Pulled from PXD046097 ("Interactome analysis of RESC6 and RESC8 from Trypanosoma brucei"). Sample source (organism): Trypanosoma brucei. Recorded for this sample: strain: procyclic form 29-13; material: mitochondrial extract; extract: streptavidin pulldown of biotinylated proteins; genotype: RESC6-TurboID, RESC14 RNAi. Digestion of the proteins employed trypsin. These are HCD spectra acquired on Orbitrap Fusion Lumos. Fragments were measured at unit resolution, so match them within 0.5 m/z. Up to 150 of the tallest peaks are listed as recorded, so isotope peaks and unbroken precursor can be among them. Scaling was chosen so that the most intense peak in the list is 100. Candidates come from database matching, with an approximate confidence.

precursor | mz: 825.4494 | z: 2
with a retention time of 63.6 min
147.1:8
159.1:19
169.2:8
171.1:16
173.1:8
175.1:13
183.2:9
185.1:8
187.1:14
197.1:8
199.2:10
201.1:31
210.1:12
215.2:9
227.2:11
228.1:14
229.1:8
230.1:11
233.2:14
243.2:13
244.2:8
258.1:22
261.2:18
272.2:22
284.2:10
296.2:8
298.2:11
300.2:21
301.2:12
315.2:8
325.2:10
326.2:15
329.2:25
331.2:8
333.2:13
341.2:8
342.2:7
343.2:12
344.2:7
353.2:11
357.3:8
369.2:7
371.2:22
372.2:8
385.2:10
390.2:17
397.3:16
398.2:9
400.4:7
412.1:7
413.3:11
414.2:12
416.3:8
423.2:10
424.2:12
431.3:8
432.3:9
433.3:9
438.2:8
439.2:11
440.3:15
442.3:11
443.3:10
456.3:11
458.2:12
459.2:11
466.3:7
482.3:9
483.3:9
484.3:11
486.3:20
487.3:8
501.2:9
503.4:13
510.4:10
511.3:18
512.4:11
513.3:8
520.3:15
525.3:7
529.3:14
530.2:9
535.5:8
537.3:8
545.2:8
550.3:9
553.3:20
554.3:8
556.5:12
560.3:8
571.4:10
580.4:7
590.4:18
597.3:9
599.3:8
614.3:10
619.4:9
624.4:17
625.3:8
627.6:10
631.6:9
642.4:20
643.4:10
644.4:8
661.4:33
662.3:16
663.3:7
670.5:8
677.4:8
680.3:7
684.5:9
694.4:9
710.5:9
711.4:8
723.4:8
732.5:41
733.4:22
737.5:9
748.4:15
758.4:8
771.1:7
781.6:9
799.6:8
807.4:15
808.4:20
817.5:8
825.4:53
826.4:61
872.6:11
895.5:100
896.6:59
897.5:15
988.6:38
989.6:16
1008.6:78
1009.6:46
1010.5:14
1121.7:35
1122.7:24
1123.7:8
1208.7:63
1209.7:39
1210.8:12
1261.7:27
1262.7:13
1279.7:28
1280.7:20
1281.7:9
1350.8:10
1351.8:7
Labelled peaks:
175.1 y(1)
333.2 y(3)
432.3 y(4)
503.4 y(5)
590.4 y(6)
661.4 y(7)
732.5 y(8)
895.5 y(9)
1008.6 y(10)
1121.7 y(11)
1208.7 y(12)
1279.7 y(13)
1350.8 y(14)
171.1 b(2)
300.2 b(3)
371.2 b(4)
442.3 b(5)
529.3 b(6)
642.4 b(7)
315.2 y(3)-18
353.2 b(4)-18
424.2 b(5)-18
511.3 b(6)-18
624.4 b(7)-18
737.5 b(8)-18
272.2 a(3)
343.2 a(4)
372.2 b(4)+i
625.3 b(7)-18+i
662.3 y(7)+i
733.4 y(8)+i
896.6 y(9)+i
1009.6 y(10)+i
1122.7 y(11)+i
1209.7 y(12)+i
1280.7 y(13)+i
1351.8 y(14)+i
Possible peptides:
  LGEAASLIYAASAVASR 99%
PTMs: none
Share of listed intensity explained: 41%
Backbone bonds with an ion: 14 of 16
From protein: Acyl-CoA dehydrogenase, mitochondrial, putative (Tb08.29O9.60, Q580I1)
Protein positions: 442-458
Organism: Trypanosoma brucei